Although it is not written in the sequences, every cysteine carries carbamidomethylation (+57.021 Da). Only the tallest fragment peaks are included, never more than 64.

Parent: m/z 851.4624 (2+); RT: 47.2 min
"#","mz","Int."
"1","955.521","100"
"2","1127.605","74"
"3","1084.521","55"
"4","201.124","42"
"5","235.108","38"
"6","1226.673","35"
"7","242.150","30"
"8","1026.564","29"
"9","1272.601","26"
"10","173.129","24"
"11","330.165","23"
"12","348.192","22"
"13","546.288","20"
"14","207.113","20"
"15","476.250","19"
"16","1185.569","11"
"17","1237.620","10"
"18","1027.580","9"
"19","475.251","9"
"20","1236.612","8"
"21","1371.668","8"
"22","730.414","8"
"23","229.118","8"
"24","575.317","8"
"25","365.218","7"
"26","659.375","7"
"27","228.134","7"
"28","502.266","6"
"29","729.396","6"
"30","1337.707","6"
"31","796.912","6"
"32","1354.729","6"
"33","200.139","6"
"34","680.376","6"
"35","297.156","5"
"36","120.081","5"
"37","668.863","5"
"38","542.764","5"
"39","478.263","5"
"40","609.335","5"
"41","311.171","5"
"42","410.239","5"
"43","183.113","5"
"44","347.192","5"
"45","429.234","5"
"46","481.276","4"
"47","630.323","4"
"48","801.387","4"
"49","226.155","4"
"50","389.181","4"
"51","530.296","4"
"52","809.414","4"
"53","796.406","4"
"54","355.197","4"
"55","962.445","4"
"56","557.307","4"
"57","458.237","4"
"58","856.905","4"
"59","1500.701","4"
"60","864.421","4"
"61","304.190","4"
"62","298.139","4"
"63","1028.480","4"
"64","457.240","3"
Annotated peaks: 347.192 y3 +AEK, 475.251 y4 +Q, 546.288 y5 +A, 659.375 y6 +I, 730.414 y7 +A, 955.521 y9 +PQ, 478.263 y9 2+, 1026.564 y10 +A, 1127.605 y11 +T, 1226.673 y12 +V, 1354.729 y13 +Q, 235.108 b2 +SF, 348.192 b3 +L, 476.250 b4 +Q, 575.317 b5 +V, 330.165 y3-NH3, 457.240 y4-H2O, 668.863 y13-H2O 2+, 458.237 b4-H2O, 557.307 b5-H2O, 729.396 b7-H2O, 207.113 a2, 173.129 int(VT-CO), 183.113 int(VT-H2O), 200.139 int(QV-CO), 201.124 int(VT), 228.134 int(QV), 242.150 int(LQ), 297.156 int(APQ), 410.239 int(PQAI), 481.276 int(PQAIA), 609.335 int(PQAIAQ), 120.081 F immonium
Putative IDs:
1. SFLQVTAPQAIAQAEK: firm
Monoisotopic mass: 1700.9097 Da
Mass error: +0.3 ppm
Bond coverage: 11 of 15
Protein's organism: Synechocystis sp.
Precursor neutral mass: 1700.910 Da
Order not shown by the fragments: S1-F2, P8-Q9, A14-K16

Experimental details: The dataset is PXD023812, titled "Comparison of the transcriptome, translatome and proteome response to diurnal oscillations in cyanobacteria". Sample origin: Synechocystis sp. PCC 6803 substr. GT-I. Sample conditions: strain: PCC 6803 substrain GT-I; material: cells; medium: BG-11; setting: turbidostat photobioreactor, artificial day-night light regime, 7% CO2. For digestion, trypsin was used. How were the spectra acquired? On Q Exactive HF, using HCD.